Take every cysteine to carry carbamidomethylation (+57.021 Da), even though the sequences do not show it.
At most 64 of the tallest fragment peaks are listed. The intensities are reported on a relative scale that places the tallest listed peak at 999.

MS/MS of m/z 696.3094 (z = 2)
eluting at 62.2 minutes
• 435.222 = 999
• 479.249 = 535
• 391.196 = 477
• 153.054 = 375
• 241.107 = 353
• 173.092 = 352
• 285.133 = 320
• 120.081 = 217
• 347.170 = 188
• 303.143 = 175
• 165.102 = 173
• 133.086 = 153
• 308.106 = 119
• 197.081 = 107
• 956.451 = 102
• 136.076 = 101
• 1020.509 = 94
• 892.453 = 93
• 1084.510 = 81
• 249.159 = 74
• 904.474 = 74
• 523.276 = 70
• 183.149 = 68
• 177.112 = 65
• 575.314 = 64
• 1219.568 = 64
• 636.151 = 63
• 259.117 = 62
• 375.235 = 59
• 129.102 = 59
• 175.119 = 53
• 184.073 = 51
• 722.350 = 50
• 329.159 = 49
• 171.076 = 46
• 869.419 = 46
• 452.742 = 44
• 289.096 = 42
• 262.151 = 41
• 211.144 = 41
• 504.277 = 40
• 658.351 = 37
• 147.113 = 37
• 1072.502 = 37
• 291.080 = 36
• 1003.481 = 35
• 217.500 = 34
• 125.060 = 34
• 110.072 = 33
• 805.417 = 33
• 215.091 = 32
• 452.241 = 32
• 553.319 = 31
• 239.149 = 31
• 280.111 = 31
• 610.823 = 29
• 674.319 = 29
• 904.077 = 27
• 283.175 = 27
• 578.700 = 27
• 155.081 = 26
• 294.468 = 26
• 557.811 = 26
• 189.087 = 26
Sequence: FCQSFM(+15.99)AELSR, 90%
Molecular formula: C59H90N16O19S2; Precursor error: +2.4 ppm; Bond coverage: 9 of 10; Protein: Glutamate dehydrogenase (gdhA, C6EVR5); Residues: 130-140; Species: Phaffia rhodozyma; Observed mass: 1390.604 Da; Order not fixed by the main ion series: F1-C2
Interpreted peaks:
imm(F): 120.081
y1: 175.119
y2: 262.151
a2: 280.111
b2: 308.106
y3: 375.235
y4: 504.277
y5: 575.314
y6-CH4SO: 658.351
y6: 722.350
y7-CH4SO: 805.417
y7: 869.419
y8-CH4SO: 892.453
y8: 956.451
y9-CH4SO: 1020.509
y9: 1084.510

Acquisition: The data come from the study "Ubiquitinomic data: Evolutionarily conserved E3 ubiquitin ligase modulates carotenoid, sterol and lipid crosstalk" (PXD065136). Sample: Phaffia rhodozyma. Sample conditions: strain: CBS 6938; material: cells; time: 12 h culture; extract: K-ε-GG ubiquitin remnant peptide enrichment. Digestion: trypsin. Spectra were recorded on Q Exactive HF-X using HCD fragmentation.